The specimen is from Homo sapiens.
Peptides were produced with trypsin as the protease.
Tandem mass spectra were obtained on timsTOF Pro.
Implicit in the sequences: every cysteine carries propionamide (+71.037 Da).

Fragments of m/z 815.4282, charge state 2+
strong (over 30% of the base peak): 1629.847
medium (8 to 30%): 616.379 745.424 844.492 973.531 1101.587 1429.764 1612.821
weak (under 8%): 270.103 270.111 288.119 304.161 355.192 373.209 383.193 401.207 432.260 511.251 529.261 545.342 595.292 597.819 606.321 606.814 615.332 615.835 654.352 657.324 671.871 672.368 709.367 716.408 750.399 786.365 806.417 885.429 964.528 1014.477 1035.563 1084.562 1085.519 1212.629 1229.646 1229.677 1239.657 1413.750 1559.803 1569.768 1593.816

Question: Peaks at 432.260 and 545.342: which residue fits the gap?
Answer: Measured gap 113.082 versus residue mass 113.084: a match to leucine or isoleucine (L/I).

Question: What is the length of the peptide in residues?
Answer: 14 residues.

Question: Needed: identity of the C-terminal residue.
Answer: Arginine [R].

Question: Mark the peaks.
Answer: 304.16 y2, 432.26 y3, 545.34 y4, 616.38 y5, 745.42 y6, 844.49 y7, 973.53 y8, 1101.59 y9, 1229.65 y10, 615.33 y10++, 671.87 y11++, 1429.76 y12, 288.12 b3, 401.21 b4, 529.26 b5, 657.32 b6, 786.37 b7, 885.43 b8, 1014.48 b9, 1085.52 b10, 1084.56 y9-NH3, 1212.63 y10-NH3, 606.32 y10-H2O++, 606.81 y10-NH3++, 270.11 b3-H2O, 383.19 b4-H2O, 511.25 b5-H2O, 373.21 a4, 806.42 precursor-H2O++, 1629.85 precursor, 672.37 y11++ isotope

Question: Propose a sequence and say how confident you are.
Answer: AESLQQEVEALKER
Confidence: high
Alternative assignments: nothing close